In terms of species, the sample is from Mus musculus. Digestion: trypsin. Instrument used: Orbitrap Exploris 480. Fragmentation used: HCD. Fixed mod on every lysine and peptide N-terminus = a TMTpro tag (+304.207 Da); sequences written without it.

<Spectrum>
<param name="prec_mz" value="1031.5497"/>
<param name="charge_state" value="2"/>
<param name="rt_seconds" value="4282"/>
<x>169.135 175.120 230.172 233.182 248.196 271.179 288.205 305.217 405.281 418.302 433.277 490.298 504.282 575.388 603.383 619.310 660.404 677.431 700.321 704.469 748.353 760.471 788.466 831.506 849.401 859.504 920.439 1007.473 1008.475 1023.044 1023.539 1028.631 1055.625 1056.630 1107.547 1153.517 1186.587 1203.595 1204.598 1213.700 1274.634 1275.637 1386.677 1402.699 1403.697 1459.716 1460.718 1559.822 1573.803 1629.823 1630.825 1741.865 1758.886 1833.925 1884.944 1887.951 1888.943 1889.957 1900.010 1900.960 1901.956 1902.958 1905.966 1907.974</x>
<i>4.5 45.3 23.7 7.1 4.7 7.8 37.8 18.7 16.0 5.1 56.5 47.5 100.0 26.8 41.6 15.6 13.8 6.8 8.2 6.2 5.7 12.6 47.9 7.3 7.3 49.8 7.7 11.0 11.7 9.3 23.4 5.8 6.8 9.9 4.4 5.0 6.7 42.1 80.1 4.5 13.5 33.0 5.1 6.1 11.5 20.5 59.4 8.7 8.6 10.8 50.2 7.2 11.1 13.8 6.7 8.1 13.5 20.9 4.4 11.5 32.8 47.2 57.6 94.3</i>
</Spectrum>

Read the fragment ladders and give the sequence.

The precursor ion at m/z 1031.5497 carries charge 2+, so its neutral mass is 2061.085 Da.

The y series is read from the C-terminus and starts from water plus a proton (19.018):
y1 175.120: +156.102 = R
y2 288.205: +113.085 = L/I
y4 504.282: +216.077 = a gap (could be C + L/I, or D + T, or E + S, in either order)
y5 619.310: +115.028 = D
y6 748.353: +129.043 = E
y7 849.401: +101.048 = T
y8 920.439: +71.038 = A
y9 1007.473: +87.034 = S
y11 1203.595: +196.122 = a gap (could be P + V, in either order)
y12 1274.634: +71.039 = A
y13 1402.699: +128.065 = Q
y14 1459.716: +57.017 = G
y16 1629.823: +170.107 = a gap (could be A + V, or G + L/I, in either order)
Mass difference, last y ion to MH+: 432.27 = Q with the terminal +304.21

b series | from N-terminus | start H+ (1.007):
b1 433.277: +432.270 = Q with the terminal +304.21
b2 490.298: +57.021 = G
b3 603.383: +113.085 = L/I
b4 660.404: +57.021 = G
b5 788.466: +128.062 = Q
b6 859.504: +71.038 = A
b8 1055.625: +196.121 = a gap (could be P + V, in either order)
b10 1213.700: +158.075 = a gap (could be A + S, or G + T, in either order)

So far the sequence reads QGLGQA[196.121 Da]SATED[216.077 Da]LR, with masses in place of the unread parts. I and L are not distinguished.

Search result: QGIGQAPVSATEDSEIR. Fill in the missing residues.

196.121: PV, 196.121 by calculation
216.077: SE, 216.075 by calculation
The whole peptide comes to 2061.066 Da, against 2061.085 measured.

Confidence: confident
Peak assignments: 504.282 is y4; 433.277 is b1; 859.504 is b6; 788.466 is b5; 490.298 is b2; 175.120 is y1; 1203.595 is y11; 603.383 is b3; 288.205 is y2; 575.388 is a3; 1459.716 is y14; 305.217 is intact tag; 405.281 is a1; 619.310 is y5; 660.404 is b4; 1274.634 is y12; 760.471 is a5; 1008.475 is y9 isotope; 1007.473 is y9; 1629.823 is y16; 1023.044 is parent-17^2; 271.179 is y2-17; 920.439 is y8; 849.401 is y7; 831.506 is a6; 1055.625 is b8; 1402.699 is y13; 748.353 is y6; 1213.700 is b10